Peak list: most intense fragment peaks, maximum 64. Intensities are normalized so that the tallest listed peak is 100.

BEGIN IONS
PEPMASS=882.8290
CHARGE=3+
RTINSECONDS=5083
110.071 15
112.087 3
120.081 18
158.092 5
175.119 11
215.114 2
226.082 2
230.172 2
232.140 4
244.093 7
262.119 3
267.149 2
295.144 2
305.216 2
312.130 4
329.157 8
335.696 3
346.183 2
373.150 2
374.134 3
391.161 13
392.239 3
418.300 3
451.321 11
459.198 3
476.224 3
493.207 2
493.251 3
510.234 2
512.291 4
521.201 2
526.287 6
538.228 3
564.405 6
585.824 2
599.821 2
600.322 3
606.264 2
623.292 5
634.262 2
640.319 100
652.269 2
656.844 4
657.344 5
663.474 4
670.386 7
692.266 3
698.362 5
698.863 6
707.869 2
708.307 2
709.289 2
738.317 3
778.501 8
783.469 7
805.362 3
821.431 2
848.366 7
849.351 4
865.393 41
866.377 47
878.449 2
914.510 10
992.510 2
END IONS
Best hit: [TMTpro]-LHDLMHFN[Deamidated]TLNNIDVIK[TMTpro]
Chance of being right: 0.65
Next best: [TMTpro]-LHDLMHFNTLN[Deamidated]NIDVIK[TMTpro], probability 0.25; [TMTpro]-LHDLMHFNTLNN[Deamidated]IDVIK[TMTpro], probability 0.05
Organism: Homo sapiens
Observed mass: 2645.465 Da
Fragment matches for the first candidate: {"immonium H": 110.071, "immonium F": 120.081, "whole tag": 305.216, "b3²⁺": 335.696, "b4²⁺": 392.239, "b1": 418.300, "y1": 451.321, "b6²⁺": 526.287, "y2": 564.405, "b7²⁺": 599.821, "b8²⁺": 657.344, "y3": 663.474, "b3": 670.386, "b9-H2O²⁺": 698.863, "b9²⁺": 707.869, "y4": 778.501, "b4": 783.469, "b11²⁺": 821.431, "b12²⁺": 878.449, "b5": 914.510, "b14²⁺": 992.510}

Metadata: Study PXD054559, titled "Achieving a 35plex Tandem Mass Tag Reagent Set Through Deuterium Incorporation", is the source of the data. The sample derives from Homo sapiens. Recorded for this sample: material: cells. The digestion used trypsin. Spectra were acquired by HCD fragmentation.